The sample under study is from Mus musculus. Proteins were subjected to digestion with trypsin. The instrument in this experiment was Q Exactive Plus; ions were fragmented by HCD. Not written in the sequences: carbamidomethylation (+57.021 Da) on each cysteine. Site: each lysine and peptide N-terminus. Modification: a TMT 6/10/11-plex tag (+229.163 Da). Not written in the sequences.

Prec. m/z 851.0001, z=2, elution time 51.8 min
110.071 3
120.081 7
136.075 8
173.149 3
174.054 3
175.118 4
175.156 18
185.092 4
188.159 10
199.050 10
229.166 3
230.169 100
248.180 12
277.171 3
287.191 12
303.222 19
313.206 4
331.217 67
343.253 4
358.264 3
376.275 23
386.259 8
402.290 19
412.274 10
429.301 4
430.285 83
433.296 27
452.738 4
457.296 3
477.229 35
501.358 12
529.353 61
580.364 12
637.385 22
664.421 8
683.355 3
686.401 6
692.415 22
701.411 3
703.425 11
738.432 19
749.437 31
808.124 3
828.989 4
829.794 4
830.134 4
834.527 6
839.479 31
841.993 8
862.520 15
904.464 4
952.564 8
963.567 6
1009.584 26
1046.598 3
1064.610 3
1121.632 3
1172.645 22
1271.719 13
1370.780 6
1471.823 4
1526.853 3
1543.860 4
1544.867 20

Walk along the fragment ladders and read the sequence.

The precursor is at m/z 851.0001, its charge is 2+, and its neutral mass is 1699.986 Da.

The y series goes from the C-terminus, and its starting value is water plus a proton (19.018):
y1 376.275: +357.257 = K(+229.16)
y2 433.296: +57.021 = G
y3 580.364: +147.068 = F
y4 637.385: +57.021 = G
y5 738.432: +101.047 = T
y6 839.479: +101.047 = T
y7 952.564: +113.085 = L/I
y8 1009.584: +57.020 = G
y9 1172.645: +163.061 = Y
y10 1271.719: +99.074 = V
y11 1370.780: +99.061 = V
Spacing between the final y ion and MH+: 330.21 = T with the terminal +229.16

From the N-terminus, the b series, with one proton (1.007) as its origin:
b1 331.217: +330.210 = T with the terminal +229.16
b2 430.285: +99.068 = V
b3 529.353: +99.068 = V
b4 692.415: +163.062 = Y
b5 749.437: +57.022 = G
b6 862.520: +113.083 = L/I
b7 963.567: +101.047 = T
b8 1064.610: +101.043 = T
b9 1121.632: +57.022 = G
The whole peptide (MH+ - H2O) lies 561.35 above the last b ion, matching unidentified residues

Result: TVVYGITTGFGK, 1699.991 Da (calculated). Note that the steps do not separate L from I.

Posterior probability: 99%
Fragment annotation: 120.081 = imm. F; 136.075 = imm. Y; 230.169 = tag ion; 303.222 = a1; 331.217 = b1; 358.264 = y1-18; 376.275 = y1; 402.290 = a2; 412.274 = b2-18; 430.285 = b2; 433.296 = y2; 501.358 = a3; 529.353 = b3; 580.364 = y3; 637.385 = y4; 664.421 = a4; 692.415 = b4; 738.432 = y5; 749.437 = b5; 834.527 = a6; 839.479 = y6; 841.993 = prec-18^2; 862.520 = b6; 952.564 = y7; 963.567 = b7; 1009.584 = y8; 1046.598 = b8-18; 1064.610 = b8; 1121.632 = b9; 1172.645 = y9; 1271.719 = y10; 1370.780 = y11